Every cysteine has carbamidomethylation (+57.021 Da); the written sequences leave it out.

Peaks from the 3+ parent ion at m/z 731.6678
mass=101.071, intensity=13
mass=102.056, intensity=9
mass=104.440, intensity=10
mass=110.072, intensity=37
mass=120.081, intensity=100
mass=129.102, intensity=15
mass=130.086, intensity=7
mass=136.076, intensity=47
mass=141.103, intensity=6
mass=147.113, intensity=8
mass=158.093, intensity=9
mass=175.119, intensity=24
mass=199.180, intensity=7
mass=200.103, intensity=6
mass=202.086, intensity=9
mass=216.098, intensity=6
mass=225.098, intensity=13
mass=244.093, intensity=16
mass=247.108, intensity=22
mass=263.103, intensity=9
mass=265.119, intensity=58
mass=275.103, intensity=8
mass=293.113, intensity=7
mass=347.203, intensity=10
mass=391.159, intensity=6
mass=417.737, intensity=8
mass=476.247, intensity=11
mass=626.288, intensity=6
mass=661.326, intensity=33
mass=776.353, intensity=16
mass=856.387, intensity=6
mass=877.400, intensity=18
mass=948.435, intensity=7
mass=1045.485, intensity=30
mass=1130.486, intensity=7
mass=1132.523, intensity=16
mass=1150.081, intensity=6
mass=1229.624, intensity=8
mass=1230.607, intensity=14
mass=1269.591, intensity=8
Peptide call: EYFDQLQHSPATDGQEATR (prob. 99%)
Formula: C93H137N27O35
Monoisotopic mass: 2191.9770 Da
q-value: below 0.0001
Order not fixed by the main ion series: E1-Y2, F3-Q7, G14-Q15, A17-T18
Peak labels:
mass=101.071, intensity=13, ion=Q immonium
mass=102.056, intensity=9, ion=a(1)
mass=104.440, intensity=10, ion=?
mass=110.072, intensity=37, ion=H immonium
mass=120.081, intensity=100, ion=F immonium
mass=129.102, intensity=15, ion=?
mass=130.086, intensity=7, ion=?
mass=136.076, intensity=47, ion=Y immonium
mass=141.103, intensity=6, ion=?
mass=147.113, intensity=8, ion=?
mass=158.093, intensity=9, ion=y(1)-NH3
mass=175.119, intensity=24, ion=y(1)
mass=199.180, intensity=7, ion=?
mass=200.103, intensity=6, ion=?
mass=202.086, intensity=9, ion=?
mass=216.098, intensity=6, ion=int(DQ-CO)
mass=225.098, intensity=13, ion=int(HS)
mass=244.093, intensity=16, ion=int(DQ)
mass=247.108, intensity=22, ion=?
mass=263.103, intensity=9, ion=int(FD)
mass=265.119, intensity=58, ion=a(2)
mass=275.103, intensity=8, ion=b(2)-H2O
mass=293.113, intensity=7, ion=b(2)
mass=347.203, intensity=10, ion=y(3)
mass=391.159, intensity=6, ion=int(FDQ)
mass=417.737, intensity=8, ion=?
mass=476.247, intensity=11, ion=y(4)
mass=626.288, intensity=6, ion=y(12)-H2O(2+)
mass=661.326, intensity=33, ion=y(6)
mass=776.353, intensity=16, ion=y(7)
mass=856.387, intensity=6, ion=?
mass=877.400, intensity=18, ion=y(8)
mass=948.435, intensity=7, ion=y(9)
mass=1045.485, intensity=30, ion=y(10)
mass=1130.486, intensity=7, ion=b(9)-H2O
mass=1132.523, intensity=16, ion=y(11)
mass=1150.081, intensity=6, ion=?
mass=1229.624, intensity=8, ion=?
mass=1230.607, intensity=14, ion=?
mass=1269.591, intensity=8, ion=y(12)

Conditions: Derived from Bordetella bronchiseptica. The peptides result from digestion with trypsin. The instrument was Q Exactive.